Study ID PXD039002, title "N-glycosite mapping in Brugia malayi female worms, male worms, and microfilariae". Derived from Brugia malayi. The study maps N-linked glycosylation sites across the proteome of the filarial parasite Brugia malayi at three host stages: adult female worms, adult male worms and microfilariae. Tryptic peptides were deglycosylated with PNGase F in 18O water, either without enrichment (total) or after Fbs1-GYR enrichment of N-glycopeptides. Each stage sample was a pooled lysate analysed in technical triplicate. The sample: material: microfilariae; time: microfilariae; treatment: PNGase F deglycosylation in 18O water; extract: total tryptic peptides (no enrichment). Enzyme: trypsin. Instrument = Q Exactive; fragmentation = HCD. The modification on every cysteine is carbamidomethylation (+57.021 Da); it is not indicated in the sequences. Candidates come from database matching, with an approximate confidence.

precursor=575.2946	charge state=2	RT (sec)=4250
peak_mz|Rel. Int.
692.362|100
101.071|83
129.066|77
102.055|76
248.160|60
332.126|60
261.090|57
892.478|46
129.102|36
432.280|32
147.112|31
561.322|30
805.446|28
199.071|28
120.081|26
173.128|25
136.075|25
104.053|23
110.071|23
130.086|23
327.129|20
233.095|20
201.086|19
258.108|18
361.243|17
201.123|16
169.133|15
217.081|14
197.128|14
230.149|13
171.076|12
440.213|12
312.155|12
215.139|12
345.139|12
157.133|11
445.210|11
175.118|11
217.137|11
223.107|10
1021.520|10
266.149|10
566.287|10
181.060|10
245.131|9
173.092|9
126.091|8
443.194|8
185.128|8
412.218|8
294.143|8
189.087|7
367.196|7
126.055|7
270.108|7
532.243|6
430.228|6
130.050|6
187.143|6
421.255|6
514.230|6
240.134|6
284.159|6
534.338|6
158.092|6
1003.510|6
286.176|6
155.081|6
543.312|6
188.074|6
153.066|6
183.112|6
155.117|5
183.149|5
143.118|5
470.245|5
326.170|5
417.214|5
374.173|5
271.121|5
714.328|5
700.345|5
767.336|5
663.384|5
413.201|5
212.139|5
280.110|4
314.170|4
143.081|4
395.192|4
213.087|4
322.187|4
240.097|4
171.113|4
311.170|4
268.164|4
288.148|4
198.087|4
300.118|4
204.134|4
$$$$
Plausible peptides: {"GAESIMEAITK": 0.99}
PTMs: none
Molecular formula: C48H84N12O18S
Calculated monoisotopic mass: 1148.5747 Da
Explained intensity: 74%
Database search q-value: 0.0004
Observed mass: 1148.575 Da
Order taken from the database: G1-A2
Ion assignments:
y1 +K 147.112
y2 +T 248.160
y3 +I 361.243
y4 +A 432.280
y5 +E 561.322
y6 +M 692.362
y7 +I 805.446
y8 +S 892.478
y9 +E 1021.520
b2 +GA 129.066
b3 +E 258.108
b4 +S 345.139
y1-18 129.102
y1-17 130.086
y2-18 230.149
y5-18 543.312
y9-18 1003.510
b3-18 240.097
b4-18 327.129
b5-18 440.213
a2 101.071
p-18^2 566.287
int. AI-28 157.133
int. AE-28 173.092
int. SI-28 173.128
int. SI-18 183.112
int. AI 185.128
int. IT-28 187.143
int. ES-28 189.087
int. IT-18 197.128
int. ES-18 199.071
int. AE 201.086
int. SI 201.123
int. IT 215.139
int. ES 217.081
int. IM-28 217.137
int. ME-28 233.095
int. IM 245.131
int. ME 261.090
int. AIT-18 268.164
int. AIT 286.176
int. EAI 314.170
int. MEA 332.126
int. IME 374.173
int. IMEA 445.210
Imm-E 102.055
Imm-M 104.053